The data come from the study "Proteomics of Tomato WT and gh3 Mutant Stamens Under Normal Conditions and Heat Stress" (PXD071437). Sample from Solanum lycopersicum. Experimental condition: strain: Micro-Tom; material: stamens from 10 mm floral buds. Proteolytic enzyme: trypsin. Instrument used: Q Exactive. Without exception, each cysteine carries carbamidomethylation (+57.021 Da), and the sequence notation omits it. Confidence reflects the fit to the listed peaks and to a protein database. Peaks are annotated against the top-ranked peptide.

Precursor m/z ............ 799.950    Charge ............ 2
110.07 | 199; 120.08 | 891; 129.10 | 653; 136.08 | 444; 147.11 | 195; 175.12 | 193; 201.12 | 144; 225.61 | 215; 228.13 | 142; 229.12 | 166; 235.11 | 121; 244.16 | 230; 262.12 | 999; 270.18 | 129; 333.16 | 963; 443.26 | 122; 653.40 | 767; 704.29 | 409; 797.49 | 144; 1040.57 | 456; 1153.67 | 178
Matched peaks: y1 147.11 | y2 244.16 | y4 443.26 | y7 797.49 | y9 1040.57 | y10 1153.67 | b2 262.12 | b3 333.16 | y1-18 129.10 | int LN 228.13 | imm F 120.08
Candidates:
1) FNAILNELQIAQPK | confident, 99%
Modified residues: none
Monoisotopic mass: 1597.8828 Da
Intensity explained: 64%
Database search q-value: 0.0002
Protein: Carbamoyl phosphate synthase arginine-specific large chain, chloroplastic (A0A3Q7H3D4)
Location: 778-791
Order not fixed by the main ion series: F1-N2, N6-E7, L8-I10, A11-Q12